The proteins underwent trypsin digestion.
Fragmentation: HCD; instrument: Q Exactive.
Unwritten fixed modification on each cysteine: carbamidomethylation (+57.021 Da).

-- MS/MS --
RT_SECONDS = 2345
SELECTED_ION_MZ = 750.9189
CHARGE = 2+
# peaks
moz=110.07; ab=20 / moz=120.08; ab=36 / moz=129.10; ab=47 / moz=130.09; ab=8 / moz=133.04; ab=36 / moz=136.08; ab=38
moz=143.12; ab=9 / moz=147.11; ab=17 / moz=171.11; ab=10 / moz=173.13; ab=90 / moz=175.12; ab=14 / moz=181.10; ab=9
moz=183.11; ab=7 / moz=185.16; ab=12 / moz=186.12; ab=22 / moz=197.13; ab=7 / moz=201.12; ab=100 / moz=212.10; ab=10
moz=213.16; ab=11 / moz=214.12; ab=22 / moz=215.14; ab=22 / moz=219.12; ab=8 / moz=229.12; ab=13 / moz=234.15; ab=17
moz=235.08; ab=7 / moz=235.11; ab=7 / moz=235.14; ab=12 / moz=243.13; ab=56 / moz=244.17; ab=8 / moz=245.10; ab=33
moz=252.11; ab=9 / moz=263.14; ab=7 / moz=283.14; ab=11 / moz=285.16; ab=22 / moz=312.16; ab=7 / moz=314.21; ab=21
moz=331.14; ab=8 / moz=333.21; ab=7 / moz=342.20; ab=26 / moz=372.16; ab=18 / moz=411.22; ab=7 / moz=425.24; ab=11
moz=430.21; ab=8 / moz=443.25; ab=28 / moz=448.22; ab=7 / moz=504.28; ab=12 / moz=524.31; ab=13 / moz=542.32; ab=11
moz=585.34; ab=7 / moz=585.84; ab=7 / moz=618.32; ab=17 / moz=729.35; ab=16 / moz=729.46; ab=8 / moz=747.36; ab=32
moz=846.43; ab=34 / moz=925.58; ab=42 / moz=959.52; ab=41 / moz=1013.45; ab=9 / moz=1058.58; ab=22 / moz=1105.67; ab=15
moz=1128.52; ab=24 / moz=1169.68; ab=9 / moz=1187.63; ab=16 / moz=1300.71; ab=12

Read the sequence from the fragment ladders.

The neutral mass calculated from the precursor m/z 750.9189 and charge 2+ is 1499.823 Da.

Reading the y ions from the C-terminus, with water plus a proton (19.018) as the start:
y1 147.11: +128.09 = K
y2 234.15: +87.04 = S
y3 333.21: +99.06 = V
y5 504.28: +171.07 = a gap that could be G + N
y6 618.32: +114.04 = N
y7 747.36: +129.04 = E
y8 846.43: +99.07 = V
y9 959.52: +113.09 = L/I
y10 1058.58: +99.06 = V
y11 1187.63: +129.05 = E
y12 1300.71: +113.08 = L/I
From: last y ion; to: whole peptide (MH+); difference: 200.12 = a gap that could be L/I + S, or T + V

The b ions, taken from the N-terminus, build up from a proton (1.007):
b2 201.12: +200.11 = a gap that could be L/I + S, or T + V
b3 314.21: +113.09 = L/I
b4 443.25: +129.04 = E
b5 542.32: +99.07 = V

Combined: <200.11>LEVLVEN<171.07>VSK. These steps give only the mass of each gap. L = Leu or Ile.

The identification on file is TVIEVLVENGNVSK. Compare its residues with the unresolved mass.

200.11 Da is TV, whose residues add up to 200.116.
171.07 Da is GN, whose residues add up to 171.064.
The whole peptide comes to 1499.820 Da, against 1499.823 measured.

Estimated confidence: 99%
Annotation: 201.12 b2, 173.13 a2, 243.13 IE internal, 129.10 y1-H2O, 959.52 y9, 846.43 y8, 747.36 y7, 443.25 b4, 342.20 VIE internal, 215.14 IE-CO internal, 1058.58 y10, 186.12 NV-CO internal, 214.12 NV internal, 314.21 b3, 147.11 y1, 234.15 y2, 618.32 y6, 1187.63 y11, 729.35 y7-H2O, 229.12 EV internal, 524.31 b5-H2O, 185.16 VI-CO internal, 504.28 y5, 1300.71 y12, 213.16 VI internal, 425.24 b4-H2O, 542.32 b5, 130.09 y1-NH3, 183.11 b2-H2O, 333.21 y3